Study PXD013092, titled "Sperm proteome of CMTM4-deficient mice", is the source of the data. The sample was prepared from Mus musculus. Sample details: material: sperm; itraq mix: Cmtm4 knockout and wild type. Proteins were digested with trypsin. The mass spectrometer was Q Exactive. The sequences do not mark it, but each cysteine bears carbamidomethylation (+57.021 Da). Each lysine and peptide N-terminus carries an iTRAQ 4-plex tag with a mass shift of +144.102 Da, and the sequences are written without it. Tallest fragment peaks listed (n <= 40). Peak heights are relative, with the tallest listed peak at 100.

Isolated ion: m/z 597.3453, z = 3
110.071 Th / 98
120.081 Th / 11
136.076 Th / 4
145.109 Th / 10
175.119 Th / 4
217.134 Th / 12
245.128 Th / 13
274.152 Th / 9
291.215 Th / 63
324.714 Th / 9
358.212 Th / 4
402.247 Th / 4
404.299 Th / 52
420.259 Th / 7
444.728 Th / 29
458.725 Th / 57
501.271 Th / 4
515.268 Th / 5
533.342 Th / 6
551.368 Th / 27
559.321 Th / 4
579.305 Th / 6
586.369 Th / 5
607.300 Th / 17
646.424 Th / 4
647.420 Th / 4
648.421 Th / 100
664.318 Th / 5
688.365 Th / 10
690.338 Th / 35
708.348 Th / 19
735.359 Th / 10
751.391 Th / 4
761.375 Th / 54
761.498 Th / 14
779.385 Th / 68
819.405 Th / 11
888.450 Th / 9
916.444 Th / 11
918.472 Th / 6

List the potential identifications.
{"EWFTAHIIPFLK": "99%"}

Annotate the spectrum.
110.071 → imm H
120.081 → imm F
145.109 → intact tag
217.134 → internal-PF-CO
245.128 → internal-PF
274.152 → b1
291.215 → y1
324.714 → y4 2+
358.212 → internal-IPF
404.299 → y2
458.725 → b6 2+
515.268 → b7 2+
551.368 → y3
579.305 → a3
607.300 → b3
648.421 → y4
690.338 → b4-H2O
708.348 → b4
751.391 → a5
761.375 → b5-H2O
761.498 → y5
779.385 → b5
888.450 → a6
916.444 → b6

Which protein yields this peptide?
Palmitoyl-protein thioesterase 1 (Ppt1, O88531), residues 295 to 306.

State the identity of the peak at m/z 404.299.
That's y2 at m/z 404.299, in other words the last 2 residues (LK), charge 1+.